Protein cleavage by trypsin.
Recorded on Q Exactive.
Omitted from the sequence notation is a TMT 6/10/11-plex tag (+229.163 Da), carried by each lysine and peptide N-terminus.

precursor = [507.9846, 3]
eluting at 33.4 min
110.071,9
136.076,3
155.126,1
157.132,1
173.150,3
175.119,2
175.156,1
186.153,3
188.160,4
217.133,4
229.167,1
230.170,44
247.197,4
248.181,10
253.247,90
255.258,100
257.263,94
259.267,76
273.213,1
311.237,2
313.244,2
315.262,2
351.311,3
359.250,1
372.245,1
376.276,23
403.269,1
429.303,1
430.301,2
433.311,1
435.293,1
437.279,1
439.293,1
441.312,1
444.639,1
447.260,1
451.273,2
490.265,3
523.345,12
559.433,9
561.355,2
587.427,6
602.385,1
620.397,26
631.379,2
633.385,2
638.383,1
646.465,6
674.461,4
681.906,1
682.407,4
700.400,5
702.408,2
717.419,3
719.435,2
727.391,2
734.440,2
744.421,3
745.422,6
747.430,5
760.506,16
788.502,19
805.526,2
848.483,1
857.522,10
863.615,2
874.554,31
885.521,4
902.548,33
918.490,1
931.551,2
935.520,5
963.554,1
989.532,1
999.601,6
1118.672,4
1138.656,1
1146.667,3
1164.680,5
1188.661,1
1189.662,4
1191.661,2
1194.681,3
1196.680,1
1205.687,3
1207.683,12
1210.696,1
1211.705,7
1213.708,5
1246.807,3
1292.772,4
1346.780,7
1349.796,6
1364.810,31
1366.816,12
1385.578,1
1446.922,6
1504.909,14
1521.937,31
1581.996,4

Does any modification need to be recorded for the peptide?
No.

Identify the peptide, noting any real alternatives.
* KSNNPFK (0.99)

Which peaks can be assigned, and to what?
[(230.170, "intact tag"), (902.548, "b4"), (1521.937, "parent"), (874.554, "a4"), (620.397, "y3"), (376.276, "y1"), (788.502, "b3"), (760.506, "a3"), (523.345, "y2"), (559.433, "a1"), (999.601, "b5"), (587.427, "b1"), (646.465, "a2"), (935.520, "y6"), (885.521, "b4-NH3"), (674.461, "b2"), (1118.672, "a6"), (1146.667, "b6"), (717.419, "y4-NH3"), (734.440, "y4"), (848.483, "y5"), (359.250, "y1-NH3"), (602.385, "y3-H2O"), (918.490, "y6-NH3")]

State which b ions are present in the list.
b1, b2, b3, b4, b5 and b6.

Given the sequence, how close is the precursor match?
By calculation the m/z is 507.9834, which means an error of +2.4 ppm.

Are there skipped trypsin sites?
1, after K1.